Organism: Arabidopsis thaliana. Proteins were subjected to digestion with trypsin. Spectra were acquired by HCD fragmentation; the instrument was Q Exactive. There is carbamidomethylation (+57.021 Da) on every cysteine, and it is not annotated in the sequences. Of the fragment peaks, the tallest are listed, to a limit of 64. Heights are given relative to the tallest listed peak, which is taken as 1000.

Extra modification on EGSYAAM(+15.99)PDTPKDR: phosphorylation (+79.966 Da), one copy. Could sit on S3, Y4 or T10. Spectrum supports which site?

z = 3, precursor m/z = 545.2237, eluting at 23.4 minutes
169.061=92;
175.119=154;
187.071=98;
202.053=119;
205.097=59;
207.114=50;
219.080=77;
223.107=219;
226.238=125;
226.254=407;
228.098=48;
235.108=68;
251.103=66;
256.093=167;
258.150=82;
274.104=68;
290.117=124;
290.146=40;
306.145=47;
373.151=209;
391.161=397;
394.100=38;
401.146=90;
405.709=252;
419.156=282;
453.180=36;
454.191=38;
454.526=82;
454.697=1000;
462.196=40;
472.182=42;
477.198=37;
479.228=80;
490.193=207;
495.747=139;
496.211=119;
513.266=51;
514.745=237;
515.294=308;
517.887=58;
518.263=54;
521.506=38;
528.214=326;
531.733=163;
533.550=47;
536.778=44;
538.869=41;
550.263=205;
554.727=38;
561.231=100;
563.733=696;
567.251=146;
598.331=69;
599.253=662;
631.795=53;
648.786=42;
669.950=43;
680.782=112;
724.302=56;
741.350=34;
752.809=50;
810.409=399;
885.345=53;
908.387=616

A fit to y7(2+) at 454.697, y9(2+) at 563.733 and y10(2+) at 599.253 is obtained with T10 and not with Y4. When tested against y7(2+) at 454.697, y9(2+) at 563.733 and y10(2+) at 599.253, the placement at T10 holds and the placement at S3 does not. The site turns out to be T10: EGSYAAM(+15.99)PDT(+79.97)PKDR.

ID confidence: 99%
Annotated peaks:
169.061 → b2-18
175.119 → y1
187.071 → b2
207.114 → int(YA-28)
219.080 → int(AM(+15.99))
223.107 → int(SY-28)
235.108 → int(YA)
251.103 → int(SY)
256.093 → b3-18
258.150 → y4(2+)
274.104 → b3
290.117 → int(AAM(+15.99))
290.146 → y2
306.145 → int(YAA)
394.100 → int(PDT(+79.97))
405.709 → y7-98(2+)
419.156 → b4-18
453.180 → int(YAAM(+15.99))
454.191 → y11(3+)
454.697 → y7(2+)
479.228 → y8-98(2+)
490.193 → b5-18
514.745 → y9-98(2+)
515.294 → y4
528.214 → y8(2+)
531.733 → y9-64(2+)
550.263 → y10-98(2+)
554.727 → y9-18(2+)
561.231 → b6-18
563.733 → y9(2+)
567.251 → y10-64(2+)
598.331 → y5-98
599.253 → y10(2+)
631.795 → y11-98(2+)
648.786 → y11-64(2+)
680.782 → y11(2+)
724.302 → y12(2+)
752.809 → y13(2+)
810.409 → y7-98
908.387 → y7